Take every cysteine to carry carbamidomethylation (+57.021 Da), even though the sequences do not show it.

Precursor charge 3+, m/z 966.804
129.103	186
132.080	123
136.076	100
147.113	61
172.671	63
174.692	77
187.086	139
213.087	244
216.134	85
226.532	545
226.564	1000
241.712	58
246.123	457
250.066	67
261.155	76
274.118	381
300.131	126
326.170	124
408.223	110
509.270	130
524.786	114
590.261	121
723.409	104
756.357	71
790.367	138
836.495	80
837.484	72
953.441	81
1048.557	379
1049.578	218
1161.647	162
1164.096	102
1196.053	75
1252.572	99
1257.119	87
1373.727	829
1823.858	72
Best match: SWNGQYTVDCSKVPDLPDLTLTFGGK, probability 90%
Molecular formula: C129H196N32O42S
Intensity explained: 54%
Backbone bonds with an ion: 10 of 25
Measured neutral mass: 2897.390 Da
Peaks accounted for:
1373.727,y13
246.123,a2
274.118,b2
1048.557,y10
213.087,internal PD
129.103,y1-H2O
1161.647,y11
509.270,y5
300.131,internal NGQ
326.170,internal PDL
524.786,y10++
408.223,y4
723.409,y7
136.076,imm Y
216.134,internal SK
836.495,y8
261.155,y3
147.113,y1

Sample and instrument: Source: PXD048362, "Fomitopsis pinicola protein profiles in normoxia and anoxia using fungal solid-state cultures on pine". The sample originates from Fomitopsis pinicola. The proteins underwent trypsin digestion. Acquisition was done on Orbitrap Exploris 480.